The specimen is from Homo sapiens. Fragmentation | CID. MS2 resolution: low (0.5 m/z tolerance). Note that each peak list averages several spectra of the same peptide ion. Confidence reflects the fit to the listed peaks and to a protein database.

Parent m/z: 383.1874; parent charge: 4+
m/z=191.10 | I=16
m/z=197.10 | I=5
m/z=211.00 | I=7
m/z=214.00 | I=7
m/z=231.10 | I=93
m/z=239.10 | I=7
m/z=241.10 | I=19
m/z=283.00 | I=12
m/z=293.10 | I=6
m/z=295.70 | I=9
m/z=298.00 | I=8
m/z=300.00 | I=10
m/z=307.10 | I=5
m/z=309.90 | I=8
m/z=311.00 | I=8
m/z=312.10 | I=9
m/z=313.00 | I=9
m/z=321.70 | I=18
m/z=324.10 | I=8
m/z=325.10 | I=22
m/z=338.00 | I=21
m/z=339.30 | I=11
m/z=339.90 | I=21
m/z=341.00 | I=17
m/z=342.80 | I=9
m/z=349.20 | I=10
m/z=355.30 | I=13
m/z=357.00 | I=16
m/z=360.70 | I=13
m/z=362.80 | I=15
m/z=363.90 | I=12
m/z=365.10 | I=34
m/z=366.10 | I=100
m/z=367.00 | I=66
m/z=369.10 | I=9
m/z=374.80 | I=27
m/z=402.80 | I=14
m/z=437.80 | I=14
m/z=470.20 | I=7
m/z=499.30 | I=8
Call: GYTLPPHC[Carbamidomethyl]SRGER (probable, 85%)
Monoisotopic mass: 1528.7205 Da; Protein: Creatine kinase M-type (CKM, P06732); Residues: 139-151; Species: Homo sapiens
Explained peaks:
m/z=191.10 | I=16 | id=?
m/z=197.10 | I=5 | id=?
m/z=211.00 | I=7 | id=?
m/z=214.00 | I=7 | id=?
m/z=231.10 | I=93 | id=?
m/z=239.10 | I=7 | id=?
m/z=241.10 | I=19 | id=?
m/z=283.00 | I=12 | id=?
m/z=293.10 | I=6 | id=?
m/z=295.70 | I=9 | id=?
m/z=298.00 | I=8 | id=?
m/z=300.00 | I=10 | id=?
m/z=307.10 | I=5 | id=?
m/z=309.90 | I=8 | id=?
m/z=311.00 | I=8 | id=?
m/z=312.10 | I=9 | id=?
m/z=313.00 | I=9 | id=?
m/z=321.70 | I=18 | id=?
m/z=324.10 | I=8 | id=?
m/z=325.10 | I=22 | id=?
m/z=338.00 | I=21 | id=?
m/z=339.30 | I=11 | id=?
m/z=339.90 | I=21 | id=?
m/z=341.00 | I=17 | id=?
m/z=342.80 | I=9 | id=?
m/z=349.20 | I=10 | id=?
m/z=355.30 | I=13 | id=?
m/z=357.00 | I=16 | id=?
m/z=360.70 | I=13 | id=?
m/z=362.80 | I=15 | id=?
m/z=363.90 | I=12 | id=?
m/z=365.10 | I=34 | id=?
m/z=366.10 | I=100 | id=y9+++
m/z=367.00 | I=66 | id=?
m/z=369.10 | I=9 | id=?
m/z=374.80 | I=27 | id=?
m/z=402.80 | I=14 | id=?
m/z=437.80 | I=14 | id=?
m/z=470.20 | I=7 | id=?
m/z=499.30 | I=8 | id=y4-H2O